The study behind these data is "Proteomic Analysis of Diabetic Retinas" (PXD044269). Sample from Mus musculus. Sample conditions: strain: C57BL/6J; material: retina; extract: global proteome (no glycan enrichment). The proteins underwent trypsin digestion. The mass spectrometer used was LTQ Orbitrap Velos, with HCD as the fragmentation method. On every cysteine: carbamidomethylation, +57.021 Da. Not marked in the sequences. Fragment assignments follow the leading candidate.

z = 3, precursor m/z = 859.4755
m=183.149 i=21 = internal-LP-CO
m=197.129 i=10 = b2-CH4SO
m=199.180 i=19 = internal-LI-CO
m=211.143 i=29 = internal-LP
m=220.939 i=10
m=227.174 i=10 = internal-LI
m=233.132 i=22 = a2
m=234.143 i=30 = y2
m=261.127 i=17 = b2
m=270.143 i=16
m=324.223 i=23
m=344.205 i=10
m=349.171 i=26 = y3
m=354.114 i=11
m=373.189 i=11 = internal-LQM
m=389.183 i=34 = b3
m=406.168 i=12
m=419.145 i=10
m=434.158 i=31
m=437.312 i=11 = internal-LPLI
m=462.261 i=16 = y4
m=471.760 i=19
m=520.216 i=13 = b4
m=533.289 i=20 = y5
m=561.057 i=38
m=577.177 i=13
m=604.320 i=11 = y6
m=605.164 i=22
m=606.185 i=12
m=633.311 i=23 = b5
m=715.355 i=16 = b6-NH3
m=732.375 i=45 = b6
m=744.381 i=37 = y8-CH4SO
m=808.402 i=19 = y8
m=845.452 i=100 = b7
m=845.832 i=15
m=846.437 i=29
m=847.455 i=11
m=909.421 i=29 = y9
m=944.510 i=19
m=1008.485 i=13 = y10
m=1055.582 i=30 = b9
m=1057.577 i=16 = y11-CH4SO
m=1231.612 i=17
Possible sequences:
1. M[Oxidation]LQMLVLPLIISSLVTGM[Oxidation]AALDSK	0.90
2. MLQM[Oxidation]LVLPLIISSLVTGM[Oxidation]AALDSK	0.05
Modifications: oxidation on M1 and oxidation on M18 | Elemental formula: C114H202N26O34S3 | Monoisotopic mass: 2575.4039 Da | Error: +0.3 ppm | Share of listed intensity explained: 66% | Measured neutral mass: 2575.405 Da